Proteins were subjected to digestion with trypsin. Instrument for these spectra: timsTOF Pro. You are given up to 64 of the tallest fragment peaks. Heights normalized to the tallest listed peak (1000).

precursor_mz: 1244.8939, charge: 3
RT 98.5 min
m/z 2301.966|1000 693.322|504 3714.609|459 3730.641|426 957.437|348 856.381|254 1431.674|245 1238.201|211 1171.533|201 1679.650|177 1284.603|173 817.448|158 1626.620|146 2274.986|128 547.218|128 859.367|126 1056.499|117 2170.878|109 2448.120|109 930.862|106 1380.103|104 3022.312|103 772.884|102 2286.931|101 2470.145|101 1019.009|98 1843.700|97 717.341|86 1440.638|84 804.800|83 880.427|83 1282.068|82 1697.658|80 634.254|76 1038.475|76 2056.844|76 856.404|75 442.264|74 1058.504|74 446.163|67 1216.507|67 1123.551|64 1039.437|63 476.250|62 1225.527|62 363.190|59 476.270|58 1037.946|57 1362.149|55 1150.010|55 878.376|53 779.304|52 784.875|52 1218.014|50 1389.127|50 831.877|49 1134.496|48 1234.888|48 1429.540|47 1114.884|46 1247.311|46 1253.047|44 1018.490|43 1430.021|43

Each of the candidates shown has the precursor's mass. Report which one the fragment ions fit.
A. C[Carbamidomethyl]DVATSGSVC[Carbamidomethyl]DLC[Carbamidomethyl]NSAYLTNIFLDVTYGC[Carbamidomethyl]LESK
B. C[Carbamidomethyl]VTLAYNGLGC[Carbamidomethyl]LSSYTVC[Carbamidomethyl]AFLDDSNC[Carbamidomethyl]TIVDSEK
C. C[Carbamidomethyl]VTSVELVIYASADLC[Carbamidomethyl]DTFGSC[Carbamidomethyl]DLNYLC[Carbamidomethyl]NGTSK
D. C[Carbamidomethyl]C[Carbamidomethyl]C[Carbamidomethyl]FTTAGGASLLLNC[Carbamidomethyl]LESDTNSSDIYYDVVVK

The answer is A. Count of matched b and y ions: 18 for A, 1 for B, 2 for C and 0 for D.

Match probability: 99%
Peak identities: y3+ (363.19), LTNI internal (442.26), b4+ (446.16), TNIF internal (476.25), y4+ (476.27), b5+ (547.22), b6+ (634.25), y6+ (693.32), y13++ (772.88), y7+ (856.38), b9-H2O+ (859.37), y15++ (880.43), y8+ (957.44), y17++ (1018.49), y9-H2O+ (1038.48), y9+ (1056.50), y10+ (1171.53), y11+ (1284.60), y12+ (1431.67), b15+ (1626.62), b16-H2O+ (1679.65), b16+ (1697.66), b17-NH3+ (1843.70), b19-H2O+ (2056.84), b20-H2O+ (2170.88), b21+ (2301.97), b27-H2O+ (3022.31)